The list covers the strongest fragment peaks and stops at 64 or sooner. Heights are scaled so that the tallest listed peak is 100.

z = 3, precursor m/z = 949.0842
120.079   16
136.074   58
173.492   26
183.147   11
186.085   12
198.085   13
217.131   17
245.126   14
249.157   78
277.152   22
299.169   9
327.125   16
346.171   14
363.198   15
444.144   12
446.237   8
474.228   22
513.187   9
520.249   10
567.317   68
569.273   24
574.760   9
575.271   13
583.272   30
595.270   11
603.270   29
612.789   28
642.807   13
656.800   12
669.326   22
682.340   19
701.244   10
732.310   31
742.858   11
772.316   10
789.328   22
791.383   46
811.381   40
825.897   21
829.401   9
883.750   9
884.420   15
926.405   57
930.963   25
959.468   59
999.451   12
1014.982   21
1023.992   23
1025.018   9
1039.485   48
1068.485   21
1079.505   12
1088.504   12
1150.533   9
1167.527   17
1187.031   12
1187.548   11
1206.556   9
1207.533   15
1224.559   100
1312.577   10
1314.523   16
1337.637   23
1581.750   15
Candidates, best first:
  YIS(ph)QEEGPLS(ph)PFLGQLDEDYRTK	very high
Mods: phosphorylation on S3 and phosphorylation on S10 | Error: +0.4 ppm | Explained intensity: 76% | Backbone bonds with an ion: 13 of 22 | From protein: Zinc finger protein 318 (ZNF318, Q5VUA4) | Position in protein: 205-227 | Organism: Homo sapiens | Observed mass: 2844.231 Da | Residues whose order the peaks leave open: Y1-I2, Q4-E5, E6-S10, Y20-K23
Annotation: y4 at 567.317, y5 at 682.340, y6 at 811.381, y7 at 926.405, y8 at 1039.485, y8²⁺ at 520.249, y9 at 1167.527, y10 at 1224.559, y10²⁺ at 612.789, y11 at 1337.637, y11²⁺ at 669.326, y12²⁺ at 742.858, y13 at 1581.750, y13²⁺ at 791.383, b2 at 277.152, b3 at 444.144, b5 at 701.244, y9-NH3 at 1150.533, y9-H2O²⁺ at 575.271, y10-H2O at 1206.556, y10-NH3 at 1207.533, y14-H3PO4²⁺ at 825.897, y16-H3PO4²⁺ at 930.963, y17-H3PO4²⁺ at 959.468, y18-H3PO4²⁺ at 1023.992, y19-H3PO4²⁺ at 1088.504, b3-H3PO4 at 346.171, b4-H3PO4 at 474.228, b5-H3PO4 at 603.270, b6-H3PO4 at 732.310, b7-H3PO4 at 789.328, b9-H3PO4 at 999.451, a2 at 249.157, internal GQ at 186.085, internal PF-CO at 217.131, internal PF at 245.126, internal LGQ at 299.169, internal FLGQ at 446.237, immonium F at 120.079, immonium Y at 136.074

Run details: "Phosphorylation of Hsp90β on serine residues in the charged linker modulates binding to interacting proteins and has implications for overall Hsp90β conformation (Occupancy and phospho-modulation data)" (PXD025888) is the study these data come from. Species sampled: Homo sapiens. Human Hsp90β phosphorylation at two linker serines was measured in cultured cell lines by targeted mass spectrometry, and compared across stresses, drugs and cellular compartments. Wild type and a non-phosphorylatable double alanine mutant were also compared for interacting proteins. The mass spectrometer was Orbitrap Fusion.